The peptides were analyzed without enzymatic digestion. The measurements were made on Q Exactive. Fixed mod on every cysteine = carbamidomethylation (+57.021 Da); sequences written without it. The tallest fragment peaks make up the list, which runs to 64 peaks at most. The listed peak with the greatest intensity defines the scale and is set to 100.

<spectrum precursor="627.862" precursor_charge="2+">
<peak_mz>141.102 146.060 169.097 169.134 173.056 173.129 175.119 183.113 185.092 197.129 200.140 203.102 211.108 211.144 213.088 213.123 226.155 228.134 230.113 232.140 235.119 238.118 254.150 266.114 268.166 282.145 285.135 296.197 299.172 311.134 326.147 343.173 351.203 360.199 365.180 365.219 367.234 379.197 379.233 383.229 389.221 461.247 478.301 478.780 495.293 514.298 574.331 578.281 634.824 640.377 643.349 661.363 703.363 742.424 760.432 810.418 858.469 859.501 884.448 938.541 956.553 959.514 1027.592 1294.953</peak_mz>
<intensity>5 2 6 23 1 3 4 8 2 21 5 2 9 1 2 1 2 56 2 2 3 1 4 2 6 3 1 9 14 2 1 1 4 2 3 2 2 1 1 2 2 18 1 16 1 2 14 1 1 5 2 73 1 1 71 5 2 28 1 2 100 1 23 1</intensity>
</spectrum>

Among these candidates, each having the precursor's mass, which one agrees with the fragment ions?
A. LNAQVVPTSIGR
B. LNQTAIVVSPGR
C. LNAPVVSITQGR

Chosen: C (LNAPVVSITQGR).

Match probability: 0.99
Explained peaks: y1 +R 175.119, y2 +G 232.140, y3 +Q 360.199, y4 +T 461.247, y5 +I 574.331, y6 +S 661.363, y7 +V 760.432, y8 +V 859.501, y9 +P 956.553, y9^2+ 478.780, y10 +A 1027.592, y10^2+ 514.298, b2 +LN 228.134, b3 +A 299.172, b5 +PV 495.293, y3-NH3 343.173, y6-H2O 643.349, y7-H2O 742.424, y9-H2O 938.541, b2-NH3 211.108, b3-NH3 282.145, b4-NH3 379.197, a2 200.140, int. AP-CO 141.102, int. AP 169.097, int. PV-CO 169.134, int. PV 197.129, int. TQ 230.113, int. APV 268.166, int. PVV 296.197, int. APVV 367.234, int. PVVS 383.229